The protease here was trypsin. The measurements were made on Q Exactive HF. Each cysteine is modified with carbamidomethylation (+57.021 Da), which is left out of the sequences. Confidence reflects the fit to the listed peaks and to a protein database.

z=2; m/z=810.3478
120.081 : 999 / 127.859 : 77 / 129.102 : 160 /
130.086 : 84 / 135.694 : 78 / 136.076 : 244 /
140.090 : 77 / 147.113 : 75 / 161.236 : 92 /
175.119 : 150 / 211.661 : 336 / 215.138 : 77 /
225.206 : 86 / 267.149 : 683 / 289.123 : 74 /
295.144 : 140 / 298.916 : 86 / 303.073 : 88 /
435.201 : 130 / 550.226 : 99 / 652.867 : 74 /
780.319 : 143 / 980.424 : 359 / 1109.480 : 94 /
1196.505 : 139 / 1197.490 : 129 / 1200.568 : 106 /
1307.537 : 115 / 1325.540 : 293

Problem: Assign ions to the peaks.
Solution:
175.119  y1+
435.201  y3+
550.226  y4+
780.319  y6+
980.424  y8+
1109.480  y9+
1196.505  y10+
1325.540  y11+
295.144  b2+
1307.537  y11-H2O+
267.149  a2+
215.138  int(LT)
120.081  immonium F

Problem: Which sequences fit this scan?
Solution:
* FFESESLTEDEMR 0.99

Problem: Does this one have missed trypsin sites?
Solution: No.

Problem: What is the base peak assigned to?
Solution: What appears at m/z 120.081 is immonium F, namely the immonium ion of phenylalanine.

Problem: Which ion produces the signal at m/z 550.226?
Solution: The peak at m/z 550.226 is the ion y4+, which here means the last 4 residues (DEMR), charge 1+.